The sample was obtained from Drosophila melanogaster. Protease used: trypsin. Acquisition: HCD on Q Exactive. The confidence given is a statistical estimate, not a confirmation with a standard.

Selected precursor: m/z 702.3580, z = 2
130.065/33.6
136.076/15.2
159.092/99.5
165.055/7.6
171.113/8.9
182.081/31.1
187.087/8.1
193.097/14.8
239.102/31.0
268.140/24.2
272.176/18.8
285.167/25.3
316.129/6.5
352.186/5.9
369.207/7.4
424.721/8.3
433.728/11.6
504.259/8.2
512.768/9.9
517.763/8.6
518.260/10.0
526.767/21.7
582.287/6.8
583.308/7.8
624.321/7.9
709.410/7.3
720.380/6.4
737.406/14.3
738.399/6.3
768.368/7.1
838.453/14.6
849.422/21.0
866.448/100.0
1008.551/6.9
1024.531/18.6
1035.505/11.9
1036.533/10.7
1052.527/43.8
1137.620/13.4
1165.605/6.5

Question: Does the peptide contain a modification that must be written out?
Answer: Negative.

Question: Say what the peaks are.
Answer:
182.08: y1
239.10: y2
352.19: y3
285.17: b2
624.32: b6
737.41: b7
369.21: b7^2
866.45: b8
433.73: b8^2
1052.53: b9
526.77: b9^2
1165.61: b10
583.31: b10^2
268.14: b2-NH3
720.38: b7-NH3
849.42: b8-NH3
424.72: b8-H2O^2
1035.51: b9-NH3
517.76: b9-H2O^2
709.41: a7
838.45: a8
1024.53: a9
1137.62: a10
171.11: int GL
316.13: int EW
582.29: int PGQGLE
136.08: immonium Y
159.09: immonium W
518.26: b9-H2O^2+i

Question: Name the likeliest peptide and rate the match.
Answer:
1) QRPGQGLEWIGY	secure, 99%

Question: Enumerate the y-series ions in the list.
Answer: y1, y2 and y3.

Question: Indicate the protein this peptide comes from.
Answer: BerH2-scFv-hpRNase (B0AZK4), residues 59 to 70.